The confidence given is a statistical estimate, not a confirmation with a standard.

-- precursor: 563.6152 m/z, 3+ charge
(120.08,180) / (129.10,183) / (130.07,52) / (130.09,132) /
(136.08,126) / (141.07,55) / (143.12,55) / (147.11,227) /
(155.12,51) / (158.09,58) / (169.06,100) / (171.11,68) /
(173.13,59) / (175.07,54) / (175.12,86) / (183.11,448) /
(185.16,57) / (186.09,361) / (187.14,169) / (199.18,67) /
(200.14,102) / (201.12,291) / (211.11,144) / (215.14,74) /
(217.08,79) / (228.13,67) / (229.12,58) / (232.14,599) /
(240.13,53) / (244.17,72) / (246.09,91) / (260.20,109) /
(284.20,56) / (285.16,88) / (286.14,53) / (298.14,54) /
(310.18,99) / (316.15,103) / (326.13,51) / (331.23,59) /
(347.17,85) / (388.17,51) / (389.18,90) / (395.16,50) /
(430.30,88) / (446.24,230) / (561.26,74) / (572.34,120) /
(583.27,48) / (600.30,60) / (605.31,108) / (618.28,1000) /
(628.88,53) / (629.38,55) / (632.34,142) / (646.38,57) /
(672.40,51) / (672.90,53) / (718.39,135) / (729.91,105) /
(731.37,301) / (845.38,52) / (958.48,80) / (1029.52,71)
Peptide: ANVSEVMNLIGDVDGR (99%)
Elemental formula: C69H117N21O26S
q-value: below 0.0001
From protein: Ribose-phosphate pyrophosphokinase (prs, B6EHH1)
Position in protein: 216-231
Order not shown by the fragments: A1-N2, S4-V6, M7-N8
Peaks accounted for:
int(IG-CO) 143.12
a2 158.09
b2-NH3 169.06
int(IG) 171.11
y1 175.12
b2 186.09
int(NL-CO) 200.14
int(EV-CO) 201.12
int(EV-H2O) 211.11
int(SE) 217.08
int(NL) 228.13
int(EV) 229.12
y2 232.14
int(MN) 246.09
int(LIG) 284.20
b3 285.16
int(IGD) 286.14
int(VSE-H2O) 298.14
int(VSE) 316.15
y3 347.17
y4 446.24
y5 561.26
b6-NH3 583.27
b6 600.30
y6 618.28
y7 731.37
b8 845.38

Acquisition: Organism of origin: Aliivibrio salmonicida LFI1238. The sample: strain: LFI1238; medium: minimal medium with 1% beta-chitin as sole carbon source; time: mid-exponential phase. Digestion was done with trypsin. Tandem mass spectra were obtained on Q Exactive by means of HCD fragmentation.